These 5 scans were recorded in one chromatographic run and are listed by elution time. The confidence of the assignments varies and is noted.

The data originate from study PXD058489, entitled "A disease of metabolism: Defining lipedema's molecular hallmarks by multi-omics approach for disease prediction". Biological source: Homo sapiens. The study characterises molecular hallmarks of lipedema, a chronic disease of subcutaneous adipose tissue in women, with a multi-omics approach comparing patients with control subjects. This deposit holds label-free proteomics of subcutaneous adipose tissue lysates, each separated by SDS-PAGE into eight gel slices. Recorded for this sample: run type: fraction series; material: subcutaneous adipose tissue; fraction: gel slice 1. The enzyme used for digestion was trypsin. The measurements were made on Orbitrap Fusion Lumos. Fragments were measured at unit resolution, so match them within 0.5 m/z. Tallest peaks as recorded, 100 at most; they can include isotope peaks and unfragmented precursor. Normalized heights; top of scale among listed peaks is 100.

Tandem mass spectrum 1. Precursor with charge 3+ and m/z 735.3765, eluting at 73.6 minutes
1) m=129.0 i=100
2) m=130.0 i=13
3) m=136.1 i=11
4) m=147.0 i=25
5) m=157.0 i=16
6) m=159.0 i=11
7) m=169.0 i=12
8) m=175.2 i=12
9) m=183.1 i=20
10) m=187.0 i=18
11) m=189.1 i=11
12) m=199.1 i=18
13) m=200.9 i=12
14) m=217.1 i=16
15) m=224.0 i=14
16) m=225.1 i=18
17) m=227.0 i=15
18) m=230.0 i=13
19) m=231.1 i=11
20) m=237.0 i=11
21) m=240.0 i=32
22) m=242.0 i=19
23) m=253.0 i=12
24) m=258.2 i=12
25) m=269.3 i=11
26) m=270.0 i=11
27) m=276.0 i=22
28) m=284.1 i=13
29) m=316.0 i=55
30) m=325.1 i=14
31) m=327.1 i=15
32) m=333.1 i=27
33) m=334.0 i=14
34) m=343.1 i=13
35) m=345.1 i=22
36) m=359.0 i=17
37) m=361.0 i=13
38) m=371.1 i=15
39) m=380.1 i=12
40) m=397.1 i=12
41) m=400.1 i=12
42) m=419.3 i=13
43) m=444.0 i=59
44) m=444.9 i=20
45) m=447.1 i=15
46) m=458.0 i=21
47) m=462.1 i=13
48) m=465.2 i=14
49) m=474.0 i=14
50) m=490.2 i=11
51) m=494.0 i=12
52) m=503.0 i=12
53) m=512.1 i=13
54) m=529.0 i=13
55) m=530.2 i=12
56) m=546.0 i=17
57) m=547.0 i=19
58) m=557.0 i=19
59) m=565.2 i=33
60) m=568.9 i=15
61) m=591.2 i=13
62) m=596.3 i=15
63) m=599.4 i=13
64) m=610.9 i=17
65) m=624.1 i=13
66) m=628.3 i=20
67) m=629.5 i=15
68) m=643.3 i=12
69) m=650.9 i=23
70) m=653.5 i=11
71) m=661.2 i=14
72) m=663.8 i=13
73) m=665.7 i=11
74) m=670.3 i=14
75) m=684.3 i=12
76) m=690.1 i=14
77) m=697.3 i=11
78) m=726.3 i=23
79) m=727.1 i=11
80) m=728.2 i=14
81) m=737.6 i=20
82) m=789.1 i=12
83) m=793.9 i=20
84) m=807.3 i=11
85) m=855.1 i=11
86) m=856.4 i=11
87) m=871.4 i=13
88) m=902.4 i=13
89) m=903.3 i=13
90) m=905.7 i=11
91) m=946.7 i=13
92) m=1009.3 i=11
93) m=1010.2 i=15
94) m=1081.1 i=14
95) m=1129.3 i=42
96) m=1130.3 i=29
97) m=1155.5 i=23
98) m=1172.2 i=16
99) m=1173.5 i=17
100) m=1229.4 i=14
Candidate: EGM(+15.99)QLISEK(+43.01)PETEAVVKEK - 0.60; or EGM(+15.99)QLISEKPETEAVVK(+43.01)EK - 0.30
The peaks do not settle the modification site.
Source protein: Spectrin beta chain, non-erythrocytic 1 (SPTBN1, Q01082)
Labelled peaks, taking the likeliest candidate:
147.0: y1
276.0: y2
503.0: y4
1129.3: y10
565.2: y10++
650.9: y11++
1009.3: y17++
187.0: b2
462.1: b4
129.0: y1-H2O
169.0: b2-H2O
316.0: b3-H2O
444.0: b4-H2O
159.0: a2
444.9: b4-H2O isotope
1130.3: y10 isotope

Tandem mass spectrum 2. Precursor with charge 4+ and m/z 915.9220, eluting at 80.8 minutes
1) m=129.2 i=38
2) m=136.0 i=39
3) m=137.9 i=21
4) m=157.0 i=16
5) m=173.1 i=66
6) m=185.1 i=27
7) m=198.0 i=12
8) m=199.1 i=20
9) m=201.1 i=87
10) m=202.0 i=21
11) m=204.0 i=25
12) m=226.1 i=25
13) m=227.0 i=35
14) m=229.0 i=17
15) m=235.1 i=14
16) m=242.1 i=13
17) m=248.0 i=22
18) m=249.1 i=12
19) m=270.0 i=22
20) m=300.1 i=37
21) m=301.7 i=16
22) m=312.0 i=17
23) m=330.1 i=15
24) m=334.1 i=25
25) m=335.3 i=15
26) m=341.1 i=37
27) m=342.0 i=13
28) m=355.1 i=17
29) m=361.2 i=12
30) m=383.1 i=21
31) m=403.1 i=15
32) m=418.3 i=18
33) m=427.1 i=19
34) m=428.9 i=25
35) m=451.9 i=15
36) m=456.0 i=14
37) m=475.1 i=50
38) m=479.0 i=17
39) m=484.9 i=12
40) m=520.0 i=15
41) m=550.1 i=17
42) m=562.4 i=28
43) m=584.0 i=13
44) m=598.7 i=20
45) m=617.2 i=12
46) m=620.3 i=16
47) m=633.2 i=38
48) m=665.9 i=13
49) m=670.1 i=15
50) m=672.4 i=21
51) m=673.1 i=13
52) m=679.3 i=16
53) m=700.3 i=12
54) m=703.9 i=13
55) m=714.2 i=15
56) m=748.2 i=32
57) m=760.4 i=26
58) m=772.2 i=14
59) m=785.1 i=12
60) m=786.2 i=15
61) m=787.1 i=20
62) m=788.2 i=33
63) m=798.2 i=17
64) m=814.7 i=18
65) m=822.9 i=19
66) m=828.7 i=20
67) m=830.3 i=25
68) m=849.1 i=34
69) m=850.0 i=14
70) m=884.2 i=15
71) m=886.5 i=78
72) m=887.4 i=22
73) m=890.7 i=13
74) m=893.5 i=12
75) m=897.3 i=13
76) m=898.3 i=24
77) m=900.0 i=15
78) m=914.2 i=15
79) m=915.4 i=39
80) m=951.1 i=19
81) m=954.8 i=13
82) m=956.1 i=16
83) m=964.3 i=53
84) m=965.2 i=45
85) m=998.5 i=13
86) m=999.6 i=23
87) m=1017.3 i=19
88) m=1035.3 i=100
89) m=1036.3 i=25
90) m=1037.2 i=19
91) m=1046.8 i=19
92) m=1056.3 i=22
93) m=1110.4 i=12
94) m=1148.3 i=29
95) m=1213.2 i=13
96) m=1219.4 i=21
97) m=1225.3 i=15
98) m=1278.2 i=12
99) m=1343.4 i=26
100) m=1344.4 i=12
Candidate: SLVEPKEDEKGDDVDDPENQNSALADTDASGGLTK isolated at M+1 - 0.70; or SLVEPKEDEKGDDVDDPENQN(+0.98)SALADTDASGGLTK - 0.10
Labelled peaks, taking the likeliest candidate:
248.0: y2
361.2: y3
418.3: y4
475.1: y5
633.2: y7
748.2: y8
849.1: y9
964.3: y10
1035.3: y11
1148.3: y12
1219.4: y13
201.1: b2
300.1: b3
898.3: b8
828.7: b15++
886.5: b16++
1056.3: b19++
1017.3: y11-H2O
173.1: a2
850.0: y9 isotope
1036.3: y11 isotope

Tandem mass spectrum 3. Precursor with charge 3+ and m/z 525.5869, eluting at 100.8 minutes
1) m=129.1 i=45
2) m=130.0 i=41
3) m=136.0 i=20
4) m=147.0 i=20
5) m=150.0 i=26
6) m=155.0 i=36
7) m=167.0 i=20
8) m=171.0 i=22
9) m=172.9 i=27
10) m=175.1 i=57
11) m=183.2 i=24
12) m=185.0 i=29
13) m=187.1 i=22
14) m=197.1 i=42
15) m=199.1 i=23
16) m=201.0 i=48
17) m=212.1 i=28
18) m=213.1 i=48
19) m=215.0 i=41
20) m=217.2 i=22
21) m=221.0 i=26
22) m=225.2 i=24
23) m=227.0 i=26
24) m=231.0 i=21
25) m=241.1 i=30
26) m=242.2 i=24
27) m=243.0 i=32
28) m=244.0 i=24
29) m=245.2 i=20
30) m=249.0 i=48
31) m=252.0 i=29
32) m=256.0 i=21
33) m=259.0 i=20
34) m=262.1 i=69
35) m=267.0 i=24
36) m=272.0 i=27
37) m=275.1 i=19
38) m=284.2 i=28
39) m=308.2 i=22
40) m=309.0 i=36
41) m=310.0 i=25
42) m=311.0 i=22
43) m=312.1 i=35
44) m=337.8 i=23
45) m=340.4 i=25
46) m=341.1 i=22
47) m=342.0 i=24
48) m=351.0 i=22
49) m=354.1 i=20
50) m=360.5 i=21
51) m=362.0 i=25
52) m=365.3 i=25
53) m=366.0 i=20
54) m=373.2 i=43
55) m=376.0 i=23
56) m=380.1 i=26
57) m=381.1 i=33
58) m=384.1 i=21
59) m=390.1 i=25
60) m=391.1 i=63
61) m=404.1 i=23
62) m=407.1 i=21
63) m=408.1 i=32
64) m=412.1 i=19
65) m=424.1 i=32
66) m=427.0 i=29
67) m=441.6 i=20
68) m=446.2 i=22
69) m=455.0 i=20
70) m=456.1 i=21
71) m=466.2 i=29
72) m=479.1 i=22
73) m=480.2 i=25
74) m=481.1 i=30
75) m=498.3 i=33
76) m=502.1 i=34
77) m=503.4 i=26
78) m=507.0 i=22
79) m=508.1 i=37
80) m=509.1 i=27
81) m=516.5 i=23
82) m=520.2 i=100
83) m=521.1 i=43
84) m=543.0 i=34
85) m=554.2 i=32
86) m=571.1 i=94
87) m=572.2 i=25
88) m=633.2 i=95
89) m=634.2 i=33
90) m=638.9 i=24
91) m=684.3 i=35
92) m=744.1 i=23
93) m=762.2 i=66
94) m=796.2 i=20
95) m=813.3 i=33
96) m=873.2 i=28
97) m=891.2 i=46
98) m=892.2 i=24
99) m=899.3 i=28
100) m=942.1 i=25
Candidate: HK(+43.01)DFLEELEESR - 0.70; or (+43.01)-HKDFLEELEESR - 0.20
The peaks do not settle the modification site.
Source protein: Spectrin beta chain, erythrocytic (SPTB, P11277)
Labelled peaks, taking the likeliest candidate:
175.1: y1
262.1: y2
391.1: y3
520.2: y4
633.2: y5
762.2: y6
891.2: y7
446.2: y7++
309.0: b2
155.0: b2++
424.1: b3
571.1: b4
684.3: b5
813.3: b6
407.1: b6++ or b3-NH3
521.1: y4 isotope
572.2: b4 isotope
634.2: y5 isotope
892.2: y7 isotope

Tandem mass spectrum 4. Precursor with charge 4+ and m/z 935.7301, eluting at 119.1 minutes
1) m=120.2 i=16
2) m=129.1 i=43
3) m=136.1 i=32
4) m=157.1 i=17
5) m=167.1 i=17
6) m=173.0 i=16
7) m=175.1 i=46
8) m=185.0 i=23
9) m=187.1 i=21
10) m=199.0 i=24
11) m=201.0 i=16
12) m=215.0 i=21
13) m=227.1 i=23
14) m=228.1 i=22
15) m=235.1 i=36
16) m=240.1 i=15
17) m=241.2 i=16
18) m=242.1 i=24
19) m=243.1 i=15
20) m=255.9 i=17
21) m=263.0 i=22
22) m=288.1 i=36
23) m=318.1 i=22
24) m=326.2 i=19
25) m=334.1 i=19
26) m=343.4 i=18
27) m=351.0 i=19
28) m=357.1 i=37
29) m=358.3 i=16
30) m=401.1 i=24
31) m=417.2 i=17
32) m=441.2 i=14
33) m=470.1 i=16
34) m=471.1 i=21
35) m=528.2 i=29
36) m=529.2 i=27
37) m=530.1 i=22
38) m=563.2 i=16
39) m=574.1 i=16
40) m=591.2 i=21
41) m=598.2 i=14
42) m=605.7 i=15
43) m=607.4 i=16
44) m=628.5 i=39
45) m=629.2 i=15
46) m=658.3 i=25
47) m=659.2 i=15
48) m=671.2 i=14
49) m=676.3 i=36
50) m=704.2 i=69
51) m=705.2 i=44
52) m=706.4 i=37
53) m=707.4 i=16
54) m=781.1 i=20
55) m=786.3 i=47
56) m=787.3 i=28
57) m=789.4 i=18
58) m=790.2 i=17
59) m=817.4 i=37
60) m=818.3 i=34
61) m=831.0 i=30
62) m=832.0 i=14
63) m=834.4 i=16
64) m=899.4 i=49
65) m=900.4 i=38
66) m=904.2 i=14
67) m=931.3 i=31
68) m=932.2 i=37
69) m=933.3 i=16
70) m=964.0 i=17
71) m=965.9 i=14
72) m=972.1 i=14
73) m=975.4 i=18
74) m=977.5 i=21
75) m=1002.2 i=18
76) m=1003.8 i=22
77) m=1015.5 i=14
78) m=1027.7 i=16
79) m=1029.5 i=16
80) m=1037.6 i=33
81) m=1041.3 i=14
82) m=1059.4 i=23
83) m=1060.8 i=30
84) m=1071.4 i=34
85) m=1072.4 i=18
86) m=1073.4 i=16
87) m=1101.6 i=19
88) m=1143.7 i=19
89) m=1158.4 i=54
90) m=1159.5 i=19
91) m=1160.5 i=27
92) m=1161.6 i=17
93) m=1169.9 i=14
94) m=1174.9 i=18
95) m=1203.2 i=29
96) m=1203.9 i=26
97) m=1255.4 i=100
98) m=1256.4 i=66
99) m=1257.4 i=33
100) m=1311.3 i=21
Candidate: RVYATILN(+0.98)AGTNTDGFKEQGVTFPSGDIQEQLIR - 0.55; or RVYATILNAGTN(+0.98)TDGFKEQGVTFPSGDIQEQLIR - 0.15; or RVYATILNAGTNTDGFKEQ(+0.98)GVTFPSGDIQEQLIR - 0.05
The peaks do not settle the modification site.
Labelled peaks, taking the likeliest candidate:
175.1: y1
288.1: y2
401.1: y3
658.3: y5
786.3: y6
899.4: y7
1071.4: y9
1158.4: y10
1255.4: y11
628.5: y11++
255.9: b2
591.2: b5
704.2: b6
817.4: b7
932.2: b8
574.1: b5-NH3
129.1: a1
975.4: a9 or y27+++
931.3: precursor-H2O++++
136.1: imm Y
787.3: y6 isotope
933.3: b8 isotope
1072.4: y9 isotope
1159.5: y10 isotope
1256.4: y11 isotope

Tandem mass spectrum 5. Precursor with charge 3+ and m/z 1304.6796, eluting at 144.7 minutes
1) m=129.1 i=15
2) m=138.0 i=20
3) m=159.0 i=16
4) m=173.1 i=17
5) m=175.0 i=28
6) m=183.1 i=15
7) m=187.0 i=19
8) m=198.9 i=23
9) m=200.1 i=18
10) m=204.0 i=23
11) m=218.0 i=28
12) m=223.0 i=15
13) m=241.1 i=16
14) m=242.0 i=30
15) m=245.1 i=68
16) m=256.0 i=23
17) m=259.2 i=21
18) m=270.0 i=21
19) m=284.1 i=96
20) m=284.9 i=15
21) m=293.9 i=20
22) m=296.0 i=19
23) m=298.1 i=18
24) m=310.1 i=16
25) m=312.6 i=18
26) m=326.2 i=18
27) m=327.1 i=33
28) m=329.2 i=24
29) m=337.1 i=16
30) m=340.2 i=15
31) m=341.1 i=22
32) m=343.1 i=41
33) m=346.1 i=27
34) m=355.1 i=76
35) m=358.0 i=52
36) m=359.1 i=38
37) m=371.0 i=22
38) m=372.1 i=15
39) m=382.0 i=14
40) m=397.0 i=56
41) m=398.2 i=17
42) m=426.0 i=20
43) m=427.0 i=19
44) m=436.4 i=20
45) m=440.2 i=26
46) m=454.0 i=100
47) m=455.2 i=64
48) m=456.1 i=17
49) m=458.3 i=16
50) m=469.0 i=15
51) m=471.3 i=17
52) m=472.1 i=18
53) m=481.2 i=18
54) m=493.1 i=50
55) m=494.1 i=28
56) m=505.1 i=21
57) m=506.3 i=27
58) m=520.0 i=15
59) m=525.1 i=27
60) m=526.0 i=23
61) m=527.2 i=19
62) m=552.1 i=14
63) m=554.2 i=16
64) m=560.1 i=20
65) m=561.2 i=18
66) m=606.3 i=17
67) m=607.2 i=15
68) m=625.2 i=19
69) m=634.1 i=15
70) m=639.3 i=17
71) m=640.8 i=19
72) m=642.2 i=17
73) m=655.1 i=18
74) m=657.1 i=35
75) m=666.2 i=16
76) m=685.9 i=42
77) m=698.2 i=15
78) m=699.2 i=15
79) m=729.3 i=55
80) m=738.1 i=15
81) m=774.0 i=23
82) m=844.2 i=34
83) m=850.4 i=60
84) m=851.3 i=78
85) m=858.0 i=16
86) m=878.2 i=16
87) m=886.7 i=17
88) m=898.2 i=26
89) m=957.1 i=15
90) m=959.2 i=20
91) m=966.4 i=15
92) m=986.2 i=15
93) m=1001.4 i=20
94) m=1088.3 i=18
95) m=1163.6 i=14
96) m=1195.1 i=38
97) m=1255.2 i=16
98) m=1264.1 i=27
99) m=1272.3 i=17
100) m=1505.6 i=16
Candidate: IASTVVAQTLQVPTLPWSGSGLTVEWTEDDLQQGKR isolated at M+1 - 0.90
Mods: none
Source protein: Acetyl-CoA carboxylase 2 (ACACB, O00763)
Labelled peaks:
175.0: y1
729.3: y6
844.2: y7
959.2: y8
1088.3: y9
1195.1: y21++
472.1: b5
642.2: b7
343.1: y3-NH3
355.1: b4-H2O
966.4: b10-H2O or b19-H2O++
159.0: imm W